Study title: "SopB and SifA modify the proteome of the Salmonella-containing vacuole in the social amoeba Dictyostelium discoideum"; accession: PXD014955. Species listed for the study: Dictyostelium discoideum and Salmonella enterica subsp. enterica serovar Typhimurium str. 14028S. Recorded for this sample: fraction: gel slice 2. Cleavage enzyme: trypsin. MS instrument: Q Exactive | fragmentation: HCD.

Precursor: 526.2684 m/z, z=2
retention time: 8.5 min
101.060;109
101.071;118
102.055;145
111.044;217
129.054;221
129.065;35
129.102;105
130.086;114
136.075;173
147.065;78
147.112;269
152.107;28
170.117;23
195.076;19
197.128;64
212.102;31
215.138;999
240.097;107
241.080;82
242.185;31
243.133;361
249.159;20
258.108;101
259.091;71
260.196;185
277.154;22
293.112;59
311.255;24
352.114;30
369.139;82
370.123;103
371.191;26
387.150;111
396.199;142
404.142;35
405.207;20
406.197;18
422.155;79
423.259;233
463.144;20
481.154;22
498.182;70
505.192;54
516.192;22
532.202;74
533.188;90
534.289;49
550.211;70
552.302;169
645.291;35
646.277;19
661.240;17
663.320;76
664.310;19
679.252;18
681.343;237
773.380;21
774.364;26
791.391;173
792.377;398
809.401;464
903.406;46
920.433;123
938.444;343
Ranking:
1. LEQEEYLK | almost certain, 99%
Mods: none | Theoretical neutral mass: 1050.5233 Da | Mass error: -1.0 ppm | Bonds covered: 7 of 7 | Protein's organism: Dictyostelium discoideum | Order not shown by the fragments: none
Assigned peaks: y1 147.112, y2 260.196, y3 423.259, y4 552.302, y5 681.343, y6 809.401, y6++ 405.207, y7 938.444, b2 243.133, b3 371.191, y1-H2O 129.102, y1-NH3 130.086, y2-H2O 242.185, y4-H2O 534.289, y5-NH3 664.310, y6-H2O 791.391, y6-NH3 792.377, y6-H2O++ 396.199, y7-H2O 920.433, a2 215.138, int(EQ-H2O) 240.097, int(EE-H2O) 241.080, int(YL-CO) 249.159, int(EQ) 258.108, int(EE) 259.091, int(YL) 277.154, int(EY) 293.112, int(EQE-H2O) 369.139, int(EQE) 387.150, int(EEY-H2O) 404.142, int(EYL) 406.197, int(EEY) 422.155, int(EQEE) 516.192, int(QEEY) 550.211, Q immonium 101.071, E immonium 102.055, Y immonium 136.075